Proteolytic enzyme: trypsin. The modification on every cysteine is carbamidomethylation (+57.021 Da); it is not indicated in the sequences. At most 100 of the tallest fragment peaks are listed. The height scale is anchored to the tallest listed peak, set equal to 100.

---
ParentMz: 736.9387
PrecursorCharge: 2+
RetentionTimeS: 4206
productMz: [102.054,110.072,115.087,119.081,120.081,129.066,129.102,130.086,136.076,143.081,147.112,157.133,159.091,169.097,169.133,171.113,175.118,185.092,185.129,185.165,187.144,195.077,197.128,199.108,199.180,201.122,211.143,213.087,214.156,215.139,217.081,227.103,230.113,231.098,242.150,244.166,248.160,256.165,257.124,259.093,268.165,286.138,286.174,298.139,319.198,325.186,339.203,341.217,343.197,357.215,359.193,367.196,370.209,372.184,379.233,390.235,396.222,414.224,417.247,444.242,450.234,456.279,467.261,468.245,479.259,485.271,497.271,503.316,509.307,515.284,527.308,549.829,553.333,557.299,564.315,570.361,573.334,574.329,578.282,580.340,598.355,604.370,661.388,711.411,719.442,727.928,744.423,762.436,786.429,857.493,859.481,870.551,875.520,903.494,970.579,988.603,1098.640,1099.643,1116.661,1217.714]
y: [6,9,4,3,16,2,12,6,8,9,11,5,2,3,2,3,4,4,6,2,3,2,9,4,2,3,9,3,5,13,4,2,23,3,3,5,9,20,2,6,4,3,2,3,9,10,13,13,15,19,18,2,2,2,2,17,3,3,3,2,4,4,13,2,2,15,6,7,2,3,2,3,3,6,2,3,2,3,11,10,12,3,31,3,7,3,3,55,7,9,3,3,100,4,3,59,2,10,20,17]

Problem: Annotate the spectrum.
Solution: 147.112 = y1; 248.160 = y2; 319.198 = y3; 390.235 = y4; 503.316 = y5; 604.370 = y6; 661.388 = y7; 762.436 = y8; 875.520 = y9; 988.603 = y10; 1116.661 = y11; 1217.714 = y12; 143.081 = b2; 256.165 = b3; 357.215 = b4; 485.271 = b5; 598.355 = b6; 129.102 = y1-H2O; 130.086 = y1-NH3; 744.423 = y8-H2O; 1099.643 = y11-NH3; 549.829 = y11-H2O++; 339.203 = b4-H2O; 467.261 = b5-H2O; 468.245 = b5-NH3; 580.340 = b6-H2O; 115.087 = a2; 570.361 = a6; 727.928 = prec-H2O++; 157.133 = int. AL-CO; 185.129 = int. AL; 187.144 = int. LT-CO; 197.128 = int. LT-H2O; 214.156 = int. QI-CO; 215.139 = int. LT; 230.113 = int. TQ; 242.150 = int. QI; 268.165 = int. ALT-H2O; 286.174 = int. ALT; 325.186 = int. LTQ-H2O; 343.197 = int. LTQ; 456.279 = int. LTQI

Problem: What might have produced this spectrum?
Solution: AALTQIITGTIAATK
Match probability: 99%
Not ruled out: nothing close